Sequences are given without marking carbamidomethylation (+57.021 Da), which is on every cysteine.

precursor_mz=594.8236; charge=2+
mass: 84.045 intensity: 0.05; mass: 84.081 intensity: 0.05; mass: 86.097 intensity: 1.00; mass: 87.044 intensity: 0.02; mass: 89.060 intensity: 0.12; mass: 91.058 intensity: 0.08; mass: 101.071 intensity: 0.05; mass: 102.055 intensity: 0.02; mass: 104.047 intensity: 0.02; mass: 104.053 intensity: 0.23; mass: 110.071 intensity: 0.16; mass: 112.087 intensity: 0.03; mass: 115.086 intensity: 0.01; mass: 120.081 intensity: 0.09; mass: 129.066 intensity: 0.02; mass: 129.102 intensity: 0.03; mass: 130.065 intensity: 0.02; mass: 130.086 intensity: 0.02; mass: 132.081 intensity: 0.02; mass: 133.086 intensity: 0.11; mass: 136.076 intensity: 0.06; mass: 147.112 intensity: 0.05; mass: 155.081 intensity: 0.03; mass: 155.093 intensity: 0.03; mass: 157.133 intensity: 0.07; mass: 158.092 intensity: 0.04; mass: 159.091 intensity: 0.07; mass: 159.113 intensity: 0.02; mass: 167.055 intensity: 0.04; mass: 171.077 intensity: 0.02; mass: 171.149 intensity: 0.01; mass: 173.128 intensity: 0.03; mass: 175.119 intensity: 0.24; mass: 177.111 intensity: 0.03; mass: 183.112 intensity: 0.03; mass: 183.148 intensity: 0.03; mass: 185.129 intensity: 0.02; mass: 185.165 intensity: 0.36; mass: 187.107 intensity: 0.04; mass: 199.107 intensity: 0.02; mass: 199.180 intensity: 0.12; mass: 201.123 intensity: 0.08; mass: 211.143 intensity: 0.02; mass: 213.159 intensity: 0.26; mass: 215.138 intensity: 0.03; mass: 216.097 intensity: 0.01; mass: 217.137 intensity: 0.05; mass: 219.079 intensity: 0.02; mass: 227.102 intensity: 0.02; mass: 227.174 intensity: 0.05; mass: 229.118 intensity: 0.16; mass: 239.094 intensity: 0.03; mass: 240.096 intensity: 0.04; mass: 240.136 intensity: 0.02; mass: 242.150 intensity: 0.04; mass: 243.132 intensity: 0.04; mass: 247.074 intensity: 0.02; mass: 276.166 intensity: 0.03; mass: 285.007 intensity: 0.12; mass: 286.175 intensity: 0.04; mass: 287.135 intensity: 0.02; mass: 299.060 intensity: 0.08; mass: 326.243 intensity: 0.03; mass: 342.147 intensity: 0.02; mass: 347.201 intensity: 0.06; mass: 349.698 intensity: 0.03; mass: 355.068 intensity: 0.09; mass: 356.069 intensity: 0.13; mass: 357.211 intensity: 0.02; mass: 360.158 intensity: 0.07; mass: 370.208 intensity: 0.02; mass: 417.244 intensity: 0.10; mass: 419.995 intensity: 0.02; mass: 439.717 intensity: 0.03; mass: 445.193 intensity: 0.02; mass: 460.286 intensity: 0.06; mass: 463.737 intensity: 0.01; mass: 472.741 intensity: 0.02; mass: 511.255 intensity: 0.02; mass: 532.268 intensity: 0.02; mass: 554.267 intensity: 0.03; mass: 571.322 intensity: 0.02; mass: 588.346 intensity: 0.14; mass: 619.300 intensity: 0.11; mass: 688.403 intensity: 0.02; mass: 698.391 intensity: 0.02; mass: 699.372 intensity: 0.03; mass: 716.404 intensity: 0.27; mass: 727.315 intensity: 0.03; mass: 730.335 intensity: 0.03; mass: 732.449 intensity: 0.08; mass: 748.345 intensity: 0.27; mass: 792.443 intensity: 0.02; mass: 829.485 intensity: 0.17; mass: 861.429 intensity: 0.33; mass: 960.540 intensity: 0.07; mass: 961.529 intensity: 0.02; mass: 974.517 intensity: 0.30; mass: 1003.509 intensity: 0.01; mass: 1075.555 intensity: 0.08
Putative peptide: LDMLQQIATR
P(correct): 0.99
Modifications: none; Molecular formula: C50H89N15O16S; Calculated mass: 1187.6332 Da; Mass error: -0.5 ppm; Bonds covered: 9 of 9; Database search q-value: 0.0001; Observed mass: 1187.633 Da; Order not shown by the fragments: none
Assigned peaks: {"y1": 175.119, "y2": 276.166, "y3": 347.201, "y4": 460.286, "y5": 588.346, "y6": 716.404, "y7": 829.485, "y9": 1075.555, "b2": 229.118, "b3": 360.158, "y1-NH3": 158.092, "y5-NH3": 571.322, "y6-H2O": 698.391, "y6-NH3": 699.372, "y6-H2O(2+)": 349.698, "b3-H2O": 342.147, "a2": 201.123, "internal-IAT": 286.175, "internal-LQQ": 370.208, "imm. Q-NH3": 84.045, "imm. L/I": 86.097, "imm. Q": 101.071, "imm. M": 104.053, "imm. R-NH3": 112.087}

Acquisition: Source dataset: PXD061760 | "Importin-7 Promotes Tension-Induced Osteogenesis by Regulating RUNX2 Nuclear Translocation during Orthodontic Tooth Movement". The analysed material came from Rattus norvegicus. Sample conditions: material: bone marrow mesenchymal stem cells (lysate); pull-down: IgG control; extract: immunoprecipitate. The proteins underwent trypsin digestion. The instrument used was Q Exactive. Fragments with a clear isotope pattern were recalculated as singly charged ions.